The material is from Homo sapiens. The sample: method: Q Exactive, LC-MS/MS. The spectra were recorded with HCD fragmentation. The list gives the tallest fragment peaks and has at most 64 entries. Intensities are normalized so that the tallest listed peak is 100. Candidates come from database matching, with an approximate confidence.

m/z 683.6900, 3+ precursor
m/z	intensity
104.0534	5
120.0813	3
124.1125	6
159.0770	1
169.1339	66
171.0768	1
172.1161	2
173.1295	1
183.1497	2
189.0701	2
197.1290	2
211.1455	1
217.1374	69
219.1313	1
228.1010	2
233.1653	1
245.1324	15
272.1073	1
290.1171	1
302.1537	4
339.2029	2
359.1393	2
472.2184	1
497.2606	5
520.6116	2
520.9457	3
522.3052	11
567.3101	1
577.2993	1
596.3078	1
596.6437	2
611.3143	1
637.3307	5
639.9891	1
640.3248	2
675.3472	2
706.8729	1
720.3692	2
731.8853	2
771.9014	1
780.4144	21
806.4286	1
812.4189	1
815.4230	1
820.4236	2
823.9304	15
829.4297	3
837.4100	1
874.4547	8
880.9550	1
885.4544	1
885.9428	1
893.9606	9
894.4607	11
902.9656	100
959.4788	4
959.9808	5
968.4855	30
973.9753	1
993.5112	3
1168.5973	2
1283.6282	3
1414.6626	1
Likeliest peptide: IMGTSPLQIDRAEDRSIF - 0.99
Intensity explained: 75% | Bonds covered: 13 of 17 | From protein: Carbamoyl-phosphate synthase [ammonia], mitochondrial (CPS1, P31327) | Protein positions: 1075-1092 | Organism: Homo sapiens | Observed mass: 2048.048 Da
Explained peaks:
522.3052  y4
637.3307  y5
837.4100  y7
993.5112  y8
497.2606  y8++
611.3143  y10++
675.3472  y11++
731.8853  y12++
780.4144  y13++
823.9304  y14++
874.4547  y15++
902.9656  y16++
968.4855  y17++
245.1324  b2
302.1537  b3
885.9428  b16++
771.9014  y13-NH3++
815.4230  y14-NH3++
893.9606  y16-H2O++
959.4788  y17-H2O++
959.9808  y17-NH3++
472.2184  b5-H2O
217.1374  a2
159.0770  int GT
183.1497  int PL-CO
189.0701  int MG
211.1455  int PL
272.1073  int MGT-H2O
290.1171  int MGT
339.2029  int PLQ
104.0534  imm. M
120.0813  imm. F
894.4607  y16-H2O++ isotope